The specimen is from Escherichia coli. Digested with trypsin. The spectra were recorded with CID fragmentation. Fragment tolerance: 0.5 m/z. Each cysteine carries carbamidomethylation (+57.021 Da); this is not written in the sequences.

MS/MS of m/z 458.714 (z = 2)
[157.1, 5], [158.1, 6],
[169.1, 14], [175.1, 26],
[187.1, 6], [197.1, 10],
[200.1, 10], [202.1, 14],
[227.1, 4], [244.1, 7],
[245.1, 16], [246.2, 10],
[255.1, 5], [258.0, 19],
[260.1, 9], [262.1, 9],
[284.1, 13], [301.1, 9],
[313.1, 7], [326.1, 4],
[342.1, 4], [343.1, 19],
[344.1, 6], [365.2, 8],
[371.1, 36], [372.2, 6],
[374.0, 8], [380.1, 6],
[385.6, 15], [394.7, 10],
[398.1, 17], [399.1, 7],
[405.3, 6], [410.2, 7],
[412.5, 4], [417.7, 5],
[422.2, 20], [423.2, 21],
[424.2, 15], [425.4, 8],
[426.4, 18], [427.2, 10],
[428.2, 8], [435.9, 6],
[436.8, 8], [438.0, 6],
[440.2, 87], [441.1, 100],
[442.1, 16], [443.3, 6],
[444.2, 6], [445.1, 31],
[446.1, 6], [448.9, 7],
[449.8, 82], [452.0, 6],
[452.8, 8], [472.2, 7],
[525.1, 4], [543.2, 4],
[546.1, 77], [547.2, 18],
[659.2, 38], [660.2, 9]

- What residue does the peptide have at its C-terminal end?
  Histidine, written H.

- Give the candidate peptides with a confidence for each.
  AGEITAM[Oxidation]AH [near certain]

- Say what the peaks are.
  227.1 is y2, 258.0 is b3, 343.1 is a4, 371.1 is b4, 372.2 is b4 M+1, 374.0 is y3, 394.7 is y7 2+, 423.2 is y8 2+, 445.1 is y4, 446.1 is y4 M+1, 449.8 is parent-H2O 2+, 472.2 is b5, 543.2 is b6, 546.1 is y5, 547.2 is y5 M+1, 659.2 is y6, 660.2 is y6 M+1

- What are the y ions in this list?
  y2, y3, y4, y5, y6, y7 and y8.

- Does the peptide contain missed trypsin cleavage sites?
  None present.